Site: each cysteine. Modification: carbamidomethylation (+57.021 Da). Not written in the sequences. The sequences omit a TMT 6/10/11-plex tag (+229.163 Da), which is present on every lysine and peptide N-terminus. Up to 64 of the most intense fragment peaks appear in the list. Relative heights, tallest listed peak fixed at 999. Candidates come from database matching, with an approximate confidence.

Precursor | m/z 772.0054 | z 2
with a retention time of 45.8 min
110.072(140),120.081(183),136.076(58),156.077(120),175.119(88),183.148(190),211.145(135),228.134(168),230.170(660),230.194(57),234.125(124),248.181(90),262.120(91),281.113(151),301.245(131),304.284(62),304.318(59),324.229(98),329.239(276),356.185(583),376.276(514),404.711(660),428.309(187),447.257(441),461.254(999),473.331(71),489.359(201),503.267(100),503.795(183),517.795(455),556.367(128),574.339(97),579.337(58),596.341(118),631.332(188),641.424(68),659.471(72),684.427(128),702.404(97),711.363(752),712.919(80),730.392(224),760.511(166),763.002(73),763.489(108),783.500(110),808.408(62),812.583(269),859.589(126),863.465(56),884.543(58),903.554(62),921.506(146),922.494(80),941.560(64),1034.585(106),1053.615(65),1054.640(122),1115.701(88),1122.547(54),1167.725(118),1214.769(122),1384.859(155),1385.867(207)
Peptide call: VVQQVTGILK
Estimated confidence: 0.99
Other possibilities: -
Mods: only the fixed ones | Molecular formula: C65[13C]8H129N15[15N]2O18 | Theoretical neutral mass: 1541.9911 Da | Explained intensity: 29% | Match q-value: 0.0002 | Source protein: Zinc transporter (Slc30a5, A6I5B5) | Organism: Rattus norvegicus | Residues the ladder does not order: none
Peak identities: y1 = 376.276, y2 = 489.359, y4 = 659.471, y5 = 760.511, y6 = 859.589, y8 = 1115.701, y9 = 1214.769, b1 = 329.239, b2 = 428.309, b3 = 556.367, b4 = 684.427, b5 = 783.500, b6 = 884.543, b7 = 941.560, b8 = 1054.640, b9 = 1167.725, a1 = 301.245, p-18^2 = 763.002, p-17^2 = 763.489, intact tag = 230.170
Further peaks fit a co-eluting peptide: SGEQVPLLLK [z=2] - b3 = 503.267, b5 = 730.392, y5 = 812.583, b8 = 1053.615

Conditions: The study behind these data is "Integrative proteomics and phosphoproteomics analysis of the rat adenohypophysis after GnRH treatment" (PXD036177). The origin of the sample is Rattus norvegicus. Digestion was done with trypsin. Acquisition details: instrument Q Exactive HF, fragmentation HCD.